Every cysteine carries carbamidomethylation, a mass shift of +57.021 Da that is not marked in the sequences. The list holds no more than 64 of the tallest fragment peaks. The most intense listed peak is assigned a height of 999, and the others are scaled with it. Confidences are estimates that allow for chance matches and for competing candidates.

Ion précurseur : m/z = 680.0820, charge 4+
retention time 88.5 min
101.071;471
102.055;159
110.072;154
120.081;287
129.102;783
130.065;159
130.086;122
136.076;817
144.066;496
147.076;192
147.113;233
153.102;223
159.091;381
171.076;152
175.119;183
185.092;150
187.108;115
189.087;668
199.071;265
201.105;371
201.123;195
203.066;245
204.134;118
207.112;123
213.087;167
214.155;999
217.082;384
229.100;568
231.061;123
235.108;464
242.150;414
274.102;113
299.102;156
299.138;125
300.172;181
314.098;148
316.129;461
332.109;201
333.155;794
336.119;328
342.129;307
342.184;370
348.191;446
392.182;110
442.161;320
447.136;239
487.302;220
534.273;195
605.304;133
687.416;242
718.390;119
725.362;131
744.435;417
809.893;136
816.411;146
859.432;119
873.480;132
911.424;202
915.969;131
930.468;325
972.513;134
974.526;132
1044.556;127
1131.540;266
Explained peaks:
ion	m/z
y1	147.113
y2	204.134
y6	687.416
y9	1044.556
y14++	809.893
y15++	859.432
y16++	915.969
y17++	972.513
b2	217.082
b3	332.109
b4	447.136
y1-H2O	129.102
y1-NH3	130.086
y2-NH3	187.108
b2-H2O	199.071
b3-H2O	314.098
a2	189.087
imm. E	102.055
Proposed sequence: DTDDVPMILVGNKCDLEDERVVGK (0.90)
Modifications: only the fixed ones
Formula: C113H189N31O42S2
Share of listed intensity explained: 24%
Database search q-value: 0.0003

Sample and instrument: The study's record names Homo sapiens and Mus musculus. The sample: strain: Pan02 (pancreatic cancer cell line); material: exosomes from cell culture supernatant; extract: sequential ultracentrifugation, tryptic digest. The digestion used trypsin. The fragmentation method was HCD.